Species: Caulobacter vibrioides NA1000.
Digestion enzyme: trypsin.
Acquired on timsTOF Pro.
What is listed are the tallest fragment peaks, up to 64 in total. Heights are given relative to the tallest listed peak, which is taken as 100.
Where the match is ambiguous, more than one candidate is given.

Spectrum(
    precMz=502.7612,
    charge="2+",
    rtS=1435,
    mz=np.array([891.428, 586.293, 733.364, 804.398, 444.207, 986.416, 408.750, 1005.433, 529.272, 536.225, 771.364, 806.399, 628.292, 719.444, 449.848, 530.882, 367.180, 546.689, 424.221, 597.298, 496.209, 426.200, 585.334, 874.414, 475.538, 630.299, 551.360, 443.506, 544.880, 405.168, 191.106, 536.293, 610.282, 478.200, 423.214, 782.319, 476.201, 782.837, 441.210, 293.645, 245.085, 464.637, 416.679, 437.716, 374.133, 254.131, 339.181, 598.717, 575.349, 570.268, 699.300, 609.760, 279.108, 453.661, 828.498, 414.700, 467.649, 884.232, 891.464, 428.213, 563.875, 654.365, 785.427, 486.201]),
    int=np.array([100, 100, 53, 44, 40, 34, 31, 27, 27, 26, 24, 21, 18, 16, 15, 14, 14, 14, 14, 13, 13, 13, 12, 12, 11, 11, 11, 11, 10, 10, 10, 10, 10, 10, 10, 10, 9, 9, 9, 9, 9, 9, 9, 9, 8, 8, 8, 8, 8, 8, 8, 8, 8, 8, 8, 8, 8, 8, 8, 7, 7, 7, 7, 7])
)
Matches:
1. ISAFGPAGER | 0.99
Modified residues: none
Error: -0.8 ppm
Explained intensity: 32%
Bonds covered: 5 of 9
From protein: Anhydro-N-acetylmuramic acid kinase (anmK, Q9A757)
Organism: Caulobacter vibrioides
Measured neutral mass: 1003.508 Da
Stretches of unproven order: P6-R10
Explained peaks:
| m/z | ion |
|---|---|
| 367.180 | y7^2 |
| 529.272 | y5 |
| 586.293 | y6 |
| 733.364 | y7 |
| 804.398 | y8 |
| 891.428 | y9 |